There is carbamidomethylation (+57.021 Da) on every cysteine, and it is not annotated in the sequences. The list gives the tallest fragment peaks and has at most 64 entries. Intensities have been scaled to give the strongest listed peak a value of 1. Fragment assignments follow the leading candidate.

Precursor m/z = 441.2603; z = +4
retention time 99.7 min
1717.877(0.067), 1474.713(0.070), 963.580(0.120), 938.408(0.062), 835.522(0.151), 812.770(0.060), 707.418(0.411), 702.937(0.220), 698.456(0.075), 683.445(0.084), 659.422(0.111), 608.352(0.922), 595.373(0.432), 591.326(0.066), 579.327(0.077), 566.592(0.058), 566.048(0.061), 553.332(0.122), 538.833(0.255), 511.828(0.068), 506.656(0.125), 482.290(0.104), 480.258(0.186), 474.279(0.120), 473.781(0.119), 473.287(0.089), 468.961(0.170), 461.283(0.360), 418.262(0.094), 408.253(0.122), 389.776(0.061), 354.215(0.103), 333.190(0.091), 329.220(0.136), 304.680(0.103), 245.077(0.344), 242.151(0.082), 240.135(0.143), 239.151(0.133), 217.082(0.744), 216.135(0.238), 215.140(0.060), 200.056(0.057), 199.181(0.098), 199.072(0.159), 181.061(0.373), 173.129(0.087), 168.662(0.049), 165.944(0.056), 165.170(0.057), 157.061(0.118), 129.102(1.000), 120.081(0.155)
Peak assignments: 461.283: y4, 608.352: y5 +F, 304.680: y5(2+), 707.418: y6 +V, 354.215: y6(2+), 835.522: y7 +K, 418.262: y7(2+), 963.580: y8 +Q, 482.290: y8(2+), 538.833: y9(2+) +I, 595.373: y10(2+) +I, 659.422: y11(2+) +K, 702.937: y12(2+) +S, 468.961: y12(3+), 506.656: y13(3+) +L, 245.077: b2 +DE, 129.102: y1-18, 591.326: y5-17, 473.287: y8-18(2+), 473.781: y8-17(2+), 217.082: a2, 216.135: internal-SK, 242.151: internal-IQ, 329.220: internal-LSK, 120.081: immonium F, 474.279: y8-17(2+)+i
Rank 1: DELSKIIQKVFASRK - almost certain, 99%
Chemical formula: C79H136N22O23 | Theoretical neutral mass: 1761.0149 Da | Backbone bonds with an ion: 10 of 14 | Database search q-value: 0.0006 | Specificity: one end was not made by the enzyme | Order not shown by the fragments: D1-E2, A12-K15

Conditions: Peptides were generated by digestion with Asp-N. Peptides were fragmented with HCD and the spectra were recorded on Orbitrap Exploris 480.